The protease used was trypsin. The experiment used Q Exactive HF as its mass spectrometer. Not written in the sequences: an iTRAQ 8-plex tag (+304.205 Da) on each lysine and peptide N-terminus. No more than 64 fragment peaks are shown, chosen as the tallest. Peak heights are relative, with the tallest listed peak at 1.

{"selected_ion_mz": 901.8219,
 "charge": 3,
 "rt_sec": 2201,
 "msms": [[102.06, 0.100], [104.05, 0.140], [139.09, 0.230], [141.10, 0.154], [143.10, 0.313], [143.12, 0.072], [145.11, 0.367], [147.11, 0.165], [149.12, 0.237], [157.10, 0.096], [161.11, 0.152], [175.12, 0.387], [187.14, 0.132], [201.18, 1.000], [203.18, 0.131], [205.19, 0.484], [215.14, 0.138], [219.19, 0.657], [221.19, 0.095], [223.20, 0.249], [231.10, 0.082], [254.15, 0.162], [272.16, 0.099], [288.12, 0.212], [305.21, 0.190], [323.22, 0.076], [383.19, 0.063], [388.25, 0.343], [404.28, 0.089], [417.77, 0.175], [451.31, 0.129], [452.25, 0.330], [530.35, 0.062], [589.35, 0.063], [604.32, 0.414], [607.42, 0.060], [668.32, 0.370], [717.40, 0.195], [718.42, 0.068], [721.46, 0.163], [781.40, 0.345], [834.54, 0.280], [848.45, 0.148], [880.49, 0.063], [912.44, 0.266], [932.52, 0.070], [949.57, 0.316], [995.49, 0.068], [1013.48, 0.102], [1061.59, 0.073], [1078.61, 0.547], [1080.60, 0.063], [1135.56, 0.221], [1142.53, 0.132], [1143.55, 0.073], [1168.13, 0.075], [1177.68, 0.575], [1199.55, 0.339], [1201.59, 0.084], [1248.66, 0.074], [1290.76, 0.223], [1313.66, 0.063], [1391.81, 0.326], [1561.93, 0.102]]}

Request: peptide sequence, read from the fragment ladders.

Neutral mass 2702.444 Da (precursor m/z 901.8219, 3+).

y ladder as read from the C-terminus, with water plus a proton (19.018) as the base:
y1 175.12: +156.10 = R
y2 607.42: +432.30 = K(+304.21)
y3 721.46: +114.04 = N
y4 834.54: +113.08 = L/I
y5 949.57: +115.03 = D
y6 1078.61: +129.04 = E
y7 1177.68: +99.07 = V
y8 1290.76: +113.08 = L/I
y9 1391.81: +101.05 = T
y11 1561.93: +170.12 = a gap that could be A + V, or G + L/I
Delta (MH+ - last y): 1141.52 = residues left unassigned

Reading the b ions from the N-terminus, with a proton (1.007) as the start:
b1 452.25: +451.24 = M(+15.99) with the terminal +304.21
b3 668.32: +216.07 = a gap that could be D + T, or E + S
b4 781.40: +113.08 = L/I
b5 912.44: +131.04 = M
b6 1013.48: +101.04 = T
b7 1142.53: +129.05 = E
b8 1199.55: +57.02 = G

Between the cleavages of b 1199.55 and y 1391.81, by the precursor mass: 113.10 = L/I

Partial sequence: M[Oxidation]<gap 216.07>LMTEGLTLVEDLNKR. Leu and Ile weigh the same, so both are written L.

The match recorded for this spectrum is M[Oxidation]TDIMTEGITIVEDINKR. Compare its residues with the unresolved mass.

216.07 Da is TD, whose residues add up to 216.075.
Whole peptide: calculated 2702.444 Da, measured 2702.444.

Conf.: secure
Fragment matches: y1 +R at 175.12, y2 +K at 607.42, y3 +N at 721.46, y4 +I at 834.54, y4++ at 417.77, y5 +D at 949.57, y6 +E at 1078.61, y7 +V at 1177.68, y7++ at 589.35, y8 +I at 1290.76, y9 +T at 1391.81, y11 +GI at 1561.93, b1 +M[Oxidation] at 452.25, b3 +TD at 668.32, b4 +I at 781.40, b5 +M at 912.44, b6 +T at 1013.48, b7 +E at 1142.53, b8 +G at 1199.55, y6-NH3 at 1061.59, b3-CH4SO at 604.32, b4-CH4SO at 717.40, b5-CH4SO at 848.45, b6-H2O at 995.49, b8-CH4SO at 1135.56, internal IT-CO at 187.14, internal IT at 215.14, internal TE at 231.10, internal GIT-H2O at 254.15, internal GIT at 272.16, internal TEG at 288.12, imm(E) at 102.06, imm(M) at 104.05, cleaved tag at 305.21